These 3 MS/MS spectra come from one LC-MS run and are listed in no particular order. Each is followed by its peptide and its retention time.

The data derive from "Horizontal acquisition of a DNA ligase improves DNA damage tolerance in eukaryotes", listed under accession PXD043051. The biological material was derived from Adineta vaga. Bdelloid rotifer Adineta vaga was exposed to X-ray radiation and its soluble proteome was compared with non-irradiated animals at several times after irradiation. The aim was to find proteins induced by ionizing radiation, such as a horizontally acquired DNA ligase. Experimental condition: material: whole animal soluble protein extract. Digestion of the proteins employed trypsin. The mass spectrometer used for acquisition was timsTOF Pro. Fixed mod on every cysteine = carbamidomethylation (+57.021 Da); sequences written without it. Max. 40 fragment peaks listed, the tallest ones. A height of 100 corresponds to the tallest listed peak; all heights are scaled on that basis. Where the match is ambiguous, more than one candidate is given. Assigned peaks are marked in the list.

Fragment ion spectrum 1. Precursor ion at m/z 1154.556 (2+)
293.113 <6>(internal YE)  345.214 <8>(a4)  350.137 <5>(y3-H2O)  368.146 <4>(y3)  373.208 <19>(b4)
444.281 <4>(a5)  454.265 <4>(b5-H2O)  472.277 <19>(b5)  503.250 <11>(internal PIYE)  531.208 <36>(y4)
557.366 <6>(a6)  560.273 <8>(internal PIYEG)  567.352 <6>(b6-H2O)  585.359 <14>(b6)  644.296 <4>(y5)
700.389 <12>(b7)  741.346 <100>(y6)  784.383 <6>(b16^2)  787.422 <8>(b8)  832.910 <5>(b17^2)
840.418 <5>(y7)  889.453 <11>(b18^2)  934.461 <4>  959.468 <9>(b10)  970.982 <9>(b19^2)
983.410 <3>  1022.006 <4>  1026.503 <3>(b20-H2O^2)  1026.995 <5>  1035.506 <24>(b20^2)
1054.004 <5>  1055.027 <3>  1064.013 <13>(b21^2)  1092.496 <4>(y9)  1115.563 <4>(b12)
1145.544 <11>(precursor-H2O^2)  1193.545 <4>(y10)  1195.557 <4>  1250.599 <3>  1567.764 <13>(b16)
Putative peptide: TTGIVLDSGDGVTHDVPIYEGY (99%)
Retention time: 76.3 min

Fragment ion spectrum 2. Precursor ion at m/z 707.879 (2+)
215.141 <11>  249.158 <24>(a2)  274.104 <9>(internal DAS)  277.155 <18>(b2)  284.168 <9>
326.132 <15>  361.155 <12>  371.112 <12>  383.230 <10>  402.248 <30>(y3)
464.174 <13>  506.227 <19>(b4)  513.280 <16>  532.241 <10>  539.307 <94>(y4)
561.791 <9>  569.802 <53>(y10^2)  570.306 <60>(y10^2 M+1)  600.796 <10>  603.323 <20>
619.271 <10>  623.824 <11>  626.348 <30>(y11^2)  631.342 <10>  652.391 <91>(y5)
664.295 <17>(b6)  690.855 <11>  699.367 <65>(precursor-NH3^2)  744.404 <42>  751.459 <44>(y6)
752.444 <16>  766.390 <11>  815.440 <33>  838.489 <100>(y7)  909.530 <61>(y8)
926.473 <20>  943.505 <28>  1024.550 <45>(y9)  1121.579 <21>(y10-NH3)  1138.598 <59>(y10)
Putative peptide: YLNDASVLHNLR (99%)
Retention time: 42.4 min

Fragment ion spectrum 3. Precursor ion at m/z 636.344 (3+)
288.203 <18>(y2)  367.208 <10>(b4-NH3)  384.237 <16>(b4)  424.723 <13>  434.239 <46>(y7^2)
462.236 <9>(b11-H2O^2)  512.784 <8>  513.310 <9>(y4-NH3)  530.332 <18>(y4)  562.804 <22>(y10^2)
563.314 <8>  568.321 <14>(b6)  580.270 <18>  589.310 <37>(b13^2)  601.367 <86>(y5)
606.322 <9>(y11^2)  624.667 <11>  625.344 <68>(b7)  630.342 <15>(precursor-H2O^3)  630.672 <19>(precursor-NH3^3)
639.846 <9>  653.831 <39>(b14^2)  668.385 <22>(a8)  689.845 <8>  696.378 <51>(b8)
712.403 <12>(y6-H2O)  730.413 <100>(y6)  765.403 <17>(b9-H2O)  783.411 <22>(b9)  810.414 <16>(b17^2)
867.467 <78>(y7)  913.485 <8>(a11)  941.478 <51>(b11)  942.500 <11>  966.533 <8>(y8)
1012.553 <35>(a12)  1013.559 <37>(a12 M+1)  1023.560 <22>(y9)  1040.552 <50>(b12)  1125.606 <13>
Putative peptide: RAGVPSGASTGVHEALELR (99%)
Retention time: 35.2 min